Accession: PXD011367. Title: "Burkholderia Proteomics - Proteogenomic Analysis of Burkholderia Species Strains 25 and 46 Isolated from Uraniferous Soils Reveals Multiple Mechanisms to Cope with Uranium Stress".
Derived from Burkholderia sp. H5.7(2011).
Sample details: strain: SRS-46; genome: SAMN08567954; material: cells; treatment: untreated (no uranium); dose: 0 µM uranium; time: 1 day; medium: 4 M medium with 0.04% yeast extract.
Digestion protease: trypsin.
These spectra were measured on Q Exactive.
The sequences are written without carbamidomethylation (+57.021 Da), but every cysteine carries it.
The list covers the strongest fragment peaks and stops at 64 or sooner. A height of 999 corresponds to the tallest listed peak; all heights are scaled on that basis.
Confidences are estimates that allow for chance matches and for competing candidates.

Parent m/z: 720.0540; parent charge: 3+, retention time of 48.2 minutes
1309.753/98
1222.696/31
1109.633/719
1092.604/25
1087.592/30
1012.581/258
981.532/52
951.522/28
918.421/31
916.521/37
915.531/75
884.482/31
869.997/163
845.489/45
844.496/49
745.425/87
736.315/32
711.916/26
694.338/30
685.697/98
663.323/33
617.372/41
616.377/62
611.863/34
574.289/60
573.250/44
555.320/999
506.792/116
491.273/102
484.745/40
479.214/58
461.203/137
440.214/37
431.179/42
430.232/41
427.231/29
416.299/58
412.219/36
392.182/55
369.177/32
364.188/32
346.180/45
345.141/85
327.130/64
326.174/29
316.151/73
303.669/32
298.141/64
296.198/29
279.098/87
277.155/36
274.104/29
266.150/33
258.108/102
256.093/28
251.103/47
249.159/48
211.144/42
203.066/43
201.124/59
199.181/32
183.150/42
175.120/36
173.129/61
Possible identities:
#1 AADSLDYISLPPAVEAEIRK [confident, 99%]
Intensity explained: 75%
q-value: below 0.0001
Order not shown by the fragments: A1-D3, L5-D6, A16-E17, I18-K20
Ion assignments: 416.299 y3, 616.377 y5, 745.425 y6, 844.496 y7, 915.531 y8, 1012.581 y9, 506.792 y9^2, 1109.633 y10, 555.320 y10^2, 611.863 y11^2, 1309.753 y12, 711.916 y13^2, 258.108 b3, 345.141 b4, 573.250 b6, 736.315 b7, 1092.604 y10-NH3, 327.130 b4-H2O, 440.214 b5-H2O, 918.421 b9-H2O, 173.129 internal SL-CO, 183.150 internal LP-CO, 201.124 internal SL, 203.066 internal DS, 211.144 internal LP, 249.159 internal YI-CO, 251.103 internal DY-CO, 256.093 internal ADS-H2O, 266.150 internal PPA, 274.104 internal ADS, 277.155 internal YI, 279.098 internal DY, 298.141 internal DSL-H2O, 316.151 internal DSL, 364.188 internal YIS, 392.182 internal LDY, 431.179 internal DSLD, 479.214 internal SLDY